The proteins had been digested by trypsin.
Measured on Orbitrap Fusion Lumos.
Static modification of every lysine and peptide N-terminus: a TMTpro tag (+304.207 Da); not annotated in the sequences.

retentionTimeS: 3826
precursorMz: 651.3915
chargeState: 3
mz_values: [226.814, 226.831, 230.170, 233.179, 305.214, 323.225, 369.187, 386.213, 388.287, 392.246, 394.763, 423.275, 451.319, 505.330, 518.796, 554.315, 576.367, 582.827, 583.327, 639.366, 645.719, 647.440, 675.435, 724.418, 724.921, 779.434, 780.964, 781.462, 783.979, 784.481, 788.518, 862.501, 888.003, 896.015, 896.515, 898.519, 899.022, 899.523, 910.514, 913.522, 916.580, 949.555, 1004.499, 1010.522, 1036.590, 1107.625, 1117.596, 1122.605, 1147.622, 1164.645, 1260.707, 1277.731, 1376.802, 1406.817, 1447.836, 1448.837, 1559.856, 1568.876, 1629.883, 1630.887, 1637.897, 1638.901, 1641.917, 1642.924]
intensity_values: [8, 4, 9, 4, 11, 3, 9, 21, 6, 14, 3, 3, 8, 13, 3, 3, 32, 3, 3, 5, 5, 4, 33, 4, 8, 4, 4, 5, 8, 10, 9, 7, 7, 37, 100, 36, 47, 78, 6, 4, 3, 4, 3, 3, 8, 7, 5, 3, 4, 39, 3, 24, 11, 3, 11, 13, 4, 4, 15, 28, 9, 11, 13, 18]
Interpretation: SIAVIGASMKPNR - possible / SIAVLGASMKPNR - possible
Observed mass: 1951.153 Da
Peak identities (first sequence): y_3 +PNR = 386.213, y_5 +MK = 949.555, y_6 +S = 1036.590, y_6^2+ = 518.796, y_7 +A = 1107.625, y_7^2+ = 554.315, y_8 +G = 1164.645, y_8^2+ = 582.827, y_9 +I = 1277.731, y_9^2+ = 639.366, y_10 +V = 1376.802, y_11 +A = 1447.836, y_11^2+ = 724.418, y_12^2+ +I = 780.964, b_1 +S = 392.246, b_2 +I = 505.330, b_3 +A = 576.367, b_4 +V = 675.435, b_5 +I = 788.518, b_7 +GA = 916.580, b_10^2+ +SMK = 783.979, y_3-NH3 = 369.187, y_8-NH3 = 1147.622, y_9-NH3 = 1260.707, a_4 = 647.440, precursor-NH3^3+ = 645.719, tag ion = 305.214, y_8^2+ isotope = 583.327, y_12^2+ isotope = 781.462, b_10^2+ isotope = 784.481, y_11 isotope = 1448.837